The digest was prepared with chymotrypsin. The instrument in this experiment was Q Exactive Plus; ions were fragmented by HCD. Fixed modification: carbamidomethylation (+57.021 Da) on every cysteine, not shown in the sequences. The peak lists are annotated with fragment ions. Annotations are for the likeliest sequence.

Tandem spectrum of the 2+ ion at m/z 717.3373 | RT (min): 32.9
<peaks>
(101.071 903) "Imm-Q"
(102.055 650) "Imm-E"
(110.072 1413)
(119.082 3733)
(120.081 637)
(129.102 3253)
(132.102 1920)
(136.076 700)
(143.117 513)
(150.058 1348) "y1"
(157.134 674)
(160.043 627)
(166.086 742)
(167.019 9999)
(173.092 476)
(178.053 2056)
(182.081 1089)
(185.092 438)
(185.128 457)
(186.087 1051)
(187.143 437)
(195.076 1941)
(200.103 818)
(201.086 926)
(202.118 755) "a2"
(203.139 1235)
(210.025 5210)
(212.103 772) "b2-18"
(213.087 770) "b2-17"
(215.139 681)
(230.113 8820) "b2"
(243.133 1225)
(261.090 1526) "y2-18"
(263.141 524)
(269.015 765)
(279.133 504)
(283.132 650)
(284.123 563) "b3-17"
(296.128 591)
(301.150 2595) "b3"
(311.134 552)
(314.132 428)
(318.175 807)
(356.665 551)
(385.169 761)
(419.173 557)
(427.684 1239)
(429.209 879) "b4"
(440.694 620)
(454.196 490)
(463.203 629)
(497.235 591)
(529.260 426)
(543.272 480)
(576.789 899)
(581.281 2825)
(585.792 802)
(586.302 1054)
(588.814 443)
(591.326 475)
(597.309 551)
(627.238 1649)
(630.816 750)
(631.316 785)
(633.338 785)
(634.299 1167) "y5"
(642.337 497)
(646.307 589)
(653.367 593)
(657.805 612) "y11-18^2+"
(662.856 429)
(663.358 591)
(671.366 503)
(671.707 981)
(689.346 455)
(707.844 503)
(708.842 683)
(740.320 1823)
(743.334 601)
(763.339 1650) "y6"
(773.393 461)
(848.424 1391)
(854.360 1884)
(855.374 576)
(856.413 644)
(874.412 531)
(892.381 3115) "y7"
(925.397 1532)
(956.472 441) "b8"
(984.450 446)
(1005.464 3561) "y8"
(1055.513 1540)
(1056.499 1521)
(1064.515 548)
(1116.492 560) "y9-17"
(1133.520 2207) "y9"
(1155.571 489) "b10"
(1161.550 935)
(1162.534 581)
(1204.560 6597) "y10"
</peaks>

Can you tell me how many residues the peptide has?
Length: 12 residues.

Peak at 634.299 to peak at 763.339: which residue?
For a gap of 129.040, the match is glutamate (E), with residue mass 129.043.

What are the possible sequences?
TQAQLEERQAEM - very high, 99%